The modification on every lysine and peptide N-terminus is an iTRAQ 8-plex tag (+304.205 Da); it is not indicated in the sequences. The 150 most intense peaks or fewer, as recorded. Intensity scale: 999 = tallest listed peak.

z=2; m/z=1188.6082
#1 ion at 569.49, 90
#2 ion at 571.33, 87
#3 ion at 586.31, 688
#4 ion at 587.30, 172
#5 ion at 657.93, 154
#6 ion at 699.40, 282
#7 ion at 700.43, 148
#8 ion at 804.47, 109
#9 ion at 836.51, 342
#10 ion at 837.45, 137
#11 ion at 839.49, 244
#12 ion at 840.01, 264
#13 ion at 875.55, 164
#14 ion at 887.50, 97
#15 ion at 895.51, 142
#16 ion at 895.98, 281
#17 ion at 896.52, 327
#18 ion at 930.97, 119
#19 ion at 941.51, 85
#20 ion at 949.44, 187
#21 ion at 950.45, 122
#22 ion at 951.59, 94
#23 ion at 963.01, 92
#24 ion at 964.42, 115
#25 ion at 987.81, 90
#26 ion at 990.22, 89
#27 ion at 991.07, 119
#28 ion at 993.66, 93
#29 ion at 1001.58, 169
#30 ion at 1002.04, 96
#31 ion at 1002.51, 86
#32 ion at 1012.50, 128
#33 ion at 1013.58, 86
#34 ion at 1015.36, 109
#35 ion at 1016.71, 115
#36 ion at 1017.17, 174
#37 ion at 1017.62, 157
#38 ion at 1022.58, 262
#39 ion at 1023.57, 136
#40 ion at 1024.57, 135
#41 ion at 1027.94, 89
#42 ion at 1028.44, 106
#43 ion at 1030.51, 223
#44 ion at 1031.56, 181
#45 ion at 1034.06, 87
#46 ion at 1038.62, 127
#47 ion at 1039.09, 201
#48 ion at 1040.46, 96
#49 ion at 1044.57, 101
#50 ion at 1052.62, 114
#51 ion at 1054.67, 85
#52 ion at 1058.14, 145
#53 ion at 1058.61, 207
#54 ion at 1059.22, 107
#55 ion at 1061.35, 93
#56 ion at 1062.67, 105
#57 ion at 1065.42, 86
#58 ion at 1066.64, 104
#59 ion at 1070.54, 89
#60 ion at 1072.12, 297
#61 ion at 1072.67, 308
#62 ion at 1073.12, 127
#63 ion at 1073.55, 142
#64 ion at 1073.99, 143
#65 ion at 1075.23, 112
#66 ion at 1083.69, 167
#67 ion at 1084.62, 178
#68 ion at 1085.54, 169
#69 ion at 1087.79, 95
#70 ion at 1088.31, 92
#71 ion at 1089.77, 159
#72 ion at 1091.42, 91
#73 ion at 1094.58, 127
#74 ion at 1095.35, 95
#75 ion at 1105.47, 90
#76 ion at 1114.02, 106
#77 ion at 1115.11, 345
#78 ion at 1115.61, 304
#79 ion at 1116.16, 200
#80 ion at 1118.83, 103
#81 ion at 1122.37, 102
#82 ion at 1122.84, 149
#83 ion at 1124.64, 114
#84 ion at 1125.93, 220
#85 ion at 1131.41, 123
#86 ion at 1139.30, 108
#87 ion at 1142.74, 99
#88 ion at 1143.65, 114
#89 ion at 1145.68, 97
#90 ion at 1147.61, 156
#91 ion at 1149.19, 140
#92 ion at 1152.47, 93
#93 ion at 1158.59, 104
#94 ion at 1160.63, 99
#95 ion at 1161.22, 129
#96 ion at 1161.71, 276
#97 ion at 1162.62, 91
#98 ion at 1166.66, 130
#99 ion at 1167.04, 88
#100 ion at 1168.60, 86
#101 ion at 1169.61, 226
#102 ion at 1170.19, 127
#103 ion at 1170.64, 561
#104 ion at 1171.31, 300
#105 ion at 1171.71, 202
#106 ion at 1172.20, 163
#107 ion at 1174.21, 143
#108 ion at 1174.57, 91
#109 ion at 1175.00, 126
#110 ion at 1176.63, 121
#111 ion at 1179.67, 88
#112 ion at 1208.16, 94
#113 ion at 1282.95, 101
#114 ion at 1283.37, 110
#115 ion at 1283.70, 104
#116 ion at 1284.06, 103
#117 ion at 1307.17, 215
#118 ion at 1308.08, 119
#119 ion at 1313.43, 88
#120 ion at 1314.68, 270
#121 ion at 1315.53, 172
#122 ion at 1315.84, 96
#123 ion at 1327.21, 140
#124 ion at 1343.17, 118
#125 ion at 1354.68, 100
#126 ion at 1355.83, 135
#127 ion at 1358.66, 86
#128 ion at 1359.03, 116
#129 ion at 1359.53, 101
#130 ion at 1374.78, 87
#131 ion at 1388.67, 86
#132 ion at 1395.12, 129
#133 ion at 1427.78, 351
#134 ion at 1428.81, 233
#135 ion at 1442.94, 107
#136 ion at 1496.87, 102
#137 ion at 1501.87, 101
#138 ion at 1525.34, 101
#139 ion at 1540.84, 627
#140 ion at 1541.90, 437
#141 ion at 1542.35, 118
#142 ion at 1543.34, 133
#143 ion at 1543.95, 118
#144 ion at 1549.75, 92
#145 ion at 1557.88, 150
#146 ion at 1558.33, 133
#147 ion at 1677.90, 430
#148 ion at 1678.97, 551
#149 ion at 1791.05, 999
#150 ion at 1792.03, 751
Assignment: EQQNAFYEILHLPNLNE
Reliability: secure
Mods: only the fixed ones | Formula: C100[13C]7H162N27[15N]O33 | Monoisotopic mass: 2375.2064 Da | Precursor error: -1.9 ppm | Intensity explained: 32% | From protein: Immunoglobulin G-binding protein A (spa, P38507) | Protein positions: 219-235 | Observed mass: 2375.202 Da | Order taken from the database: E1-N4, Y7-E8, P13-N16
Marked peaks: y5 at 586.31, y6 +L at 699.40, y7 +H at 836.51, y9 +IL at 1062.67, y11 +YE at 1354.68, y12 +F at 1501.87, b4 at 804.47, b5 +A at 875.55, b6 +F at 1022.58, b8 +YE at 1314.68, b9 +I at 1427.78, b10 +L at 1540.84, b11 +H at 1677.90, b12 +L at 1791.05, b16^2 at 1115.11, b7-NH3 at 1168.60, p-H2O^2 at 1179.67, y5 13C at 587.30, y6 13C at 700.43, y7 13C at 837.45, b6 13C at 1023.57, b8 13C at 1315.53, b9 13C at 1428.81, b10 13C at 1541.90, b11 13C at 1678.97, b12 13C at 1792.03

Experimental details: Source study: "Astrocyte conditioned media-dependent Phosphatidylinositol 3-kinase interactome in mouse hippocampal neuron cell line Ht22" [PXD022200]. Species sampled: Mus musculus. Conditions of this sample: strain: Ht22; material: cells; extract: PI3K p85 immunoprecipitate; mixed channels: astrocyte conditioned media x3, cell-free media x3, blocking-peptide negative control. The proteins had been digested by trypsin. How were the spectra acquired? On Orbitrap Fusion, using CID. Fragments were measured at unit resolution, so match them within 0.5 m/z.